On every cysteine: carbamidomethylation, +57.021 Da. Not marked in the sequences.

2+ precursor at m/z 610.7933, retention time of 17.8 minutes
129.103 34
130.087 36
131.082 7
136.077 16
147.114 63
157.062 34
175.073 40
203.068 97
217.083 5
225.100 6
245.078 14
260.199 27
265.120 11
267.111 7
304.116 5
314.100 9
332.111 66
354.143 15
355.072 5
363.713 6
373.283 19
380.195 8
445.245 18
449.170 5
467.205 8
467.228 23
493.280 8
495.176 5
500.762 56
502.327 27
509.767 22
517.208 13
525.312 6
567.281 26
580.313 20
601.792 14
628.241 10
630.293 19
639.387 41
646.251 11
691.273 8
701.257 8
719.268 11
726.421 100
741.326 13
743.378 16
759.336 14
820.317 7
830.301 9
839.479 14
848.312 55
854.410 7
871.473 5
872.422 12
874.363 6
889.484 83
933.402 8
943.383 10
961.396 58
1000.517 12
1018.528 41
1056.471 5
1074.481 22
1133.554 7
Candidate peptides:
  SDEYSHELLK (0.99)
Monoisotopic mass: 1219.5721 Da
Intensity explained: 84%
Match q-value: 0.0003
Organism: Kuenenia stuttgartiensis
Precursor neutral mass: 1219.572 Da
Identified fragments:
129.10 → y1-18
130.09 → y1-17
136.08 → imm(Y)
147.11 → y1
175.07 → a2
203.07 → b2
217.08 → internal-DE-28
225.10 → internal-SH
245.08 → internal-DE
260.20 → y2
267.11 → internal-HE
304.12 → a3
314.10 → b3-18
332.11 → b3
354.14 → internal-SHE
363.71 → y6(2+)
373.28 → y3
380.20 → internal-HEL
445.25 → y7(2+)
467.23 → internal-SHEL
493.28 → internal-HELL
495.18 → b4
500.76 → y8-18(2+)
502.33 → y4
509.77 → y8(2+)
517.21 → internal-EYSH
567.28 → y9(2+)
601.79 → precursor-18(2+)
639.39 → y5
691.27 → a6
701.26 → b6-18
719.27 → b6
726.42 → y6
820.32 → a7
830.30 → b7-18
848.31 → b7
871.47 → y7-18
889.48 → y7
933.40 → a8
943.38 → b8-18
961.40 → b8
1000.52 → y8-18
1018.53 → y8
1056.47 → b9-18
1074.48 → b9
1133.55 → y9

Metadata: Origin (species): Candidatus Kuenenia stuttgartensis. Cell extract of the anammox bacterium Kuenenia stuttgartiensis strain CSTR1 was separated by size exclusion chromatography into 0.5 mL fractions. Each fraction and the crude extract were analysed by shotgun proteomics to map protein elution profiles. Recorded for this sample: run type: fraction series; strain: CSTR1; material: cell extract; extract: size exclusion fraction F3 (0.5 mL); fraction: F3. Proteins were cut into peptides with trypsin. Tandem mass spectra were obtained on Orbitrap Fusion by means of HCD fragmentation.